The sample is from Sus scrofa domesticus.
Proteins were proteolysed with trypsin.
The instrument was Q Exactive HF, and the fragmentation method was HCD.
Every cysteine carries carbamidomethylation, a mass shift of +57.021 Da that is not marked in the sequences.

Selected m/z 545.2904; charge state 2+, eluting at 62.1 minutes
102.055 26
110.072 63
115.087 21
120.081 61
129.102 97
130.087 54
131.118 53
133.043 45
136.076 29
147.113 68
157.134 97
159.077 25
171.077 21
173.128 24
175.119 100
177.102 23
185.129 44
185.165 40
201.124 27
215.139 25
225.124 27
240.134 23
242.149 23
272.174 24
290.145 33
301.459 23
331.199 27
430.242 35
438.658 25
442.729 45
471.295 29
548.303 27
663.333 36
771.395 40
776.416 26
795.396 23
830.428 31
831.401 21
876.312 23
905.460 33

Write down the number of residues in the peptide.
10 residues.

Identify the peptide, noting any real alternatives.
{"ALELDSQSVK": "high, 99%"}

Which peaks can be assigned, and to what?
102.055 -> imm E, 129.102 -> y1-H2O, 130.087 -> y1-NH3, 147.113 -> y1, 157.134 -> a2, 185.129 -> b2, 548.303 -> y5, 663.333 -> y6, 776.416 -> y7, 905.460 -> y8

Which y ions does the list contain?
y1, y5, y6, y7 and y8.